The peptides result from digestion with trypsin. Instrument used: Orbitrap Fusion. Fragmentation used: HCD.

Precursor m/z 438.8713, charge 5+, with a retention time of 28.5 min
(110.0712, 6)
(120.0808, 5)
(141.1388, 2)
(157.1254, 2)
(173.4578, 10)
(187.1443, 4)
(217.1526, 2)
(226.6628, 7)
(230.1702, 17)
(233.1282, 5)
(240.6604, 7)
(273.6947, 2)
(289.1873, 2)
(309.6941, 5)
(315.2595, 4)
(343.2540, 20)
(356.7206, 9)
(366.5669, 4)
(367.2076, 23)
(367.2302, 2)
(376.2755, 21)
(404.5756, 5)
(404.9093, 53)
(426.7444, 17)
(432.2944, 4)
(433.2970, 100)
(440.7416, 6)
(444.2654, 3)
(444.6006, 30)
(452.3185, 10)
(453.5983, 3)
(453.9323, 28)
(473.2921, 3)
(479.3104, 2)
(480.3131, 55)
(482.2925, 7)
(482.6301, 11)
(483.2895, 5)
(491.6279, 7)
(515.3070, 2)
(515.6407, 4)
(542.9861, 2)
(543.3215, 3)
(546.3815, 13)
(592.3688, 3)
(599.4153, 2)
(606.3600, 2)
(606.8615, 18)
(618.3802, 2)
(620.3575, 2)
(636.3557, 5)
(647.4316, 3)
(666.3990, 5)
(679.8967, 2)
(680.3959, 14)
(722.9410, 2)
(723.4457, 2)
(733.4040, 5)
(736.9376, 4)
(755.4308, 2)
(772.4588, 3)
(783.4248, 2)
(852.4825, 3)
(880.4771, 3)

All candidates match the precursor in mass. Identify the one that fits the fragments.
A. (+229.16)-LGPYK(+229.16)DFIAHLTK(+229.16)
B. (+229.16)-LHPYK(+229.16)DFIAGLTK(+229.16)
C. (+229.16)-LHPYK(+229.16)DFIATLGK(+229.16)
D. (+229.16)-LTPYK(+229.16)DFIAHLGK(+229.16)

Candidate C, (+229.16)-LHPYK(+229.16)DFIATLGK(+229.16).

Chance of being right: 0.99
Marked peaks: immonium H at 110.0712 | immonium F at 120.0808 | y_2^2+ at 217.1526 | intact tag at 230.1702 | b_2^2+ at 240.6604 | y_3^2+ at 273.6947 | b_3^2+ at 289.1873 | a_1 at 315.2595 | b_1 at 343.2540 | b_5^3+ at 366.5669 | y_1 at 376.2755 | b_6^3+ at 404.9093 | y_2 at 433.2970 | a_2 at 452.3185 | b_7^3+ at 453.9323 | internal K(+229.16)D at 473.2921 | b_2 at 480.3131 | b_8^3+ at 491.6279 | b_9^3+ at 515.3070 | y_3 at 546.3815 | b_6^2+ at 606.8615 | internal PYK(+229.16) at 618.3802 | internal K(+229.16)DF at 620.3575 | internal YK(+229.16)D at 636.3557 | y_4 at 647.4316 | b_7^2+ at 680.3959 | internal PYK(+229.16)D at 733.4040 | b_8^2+ at 736.9376 | b_9^2+ at 772.4588 | internal YK(+229.16)DF at 783.4248 | internal PYK(+229.16)DF at 880.4771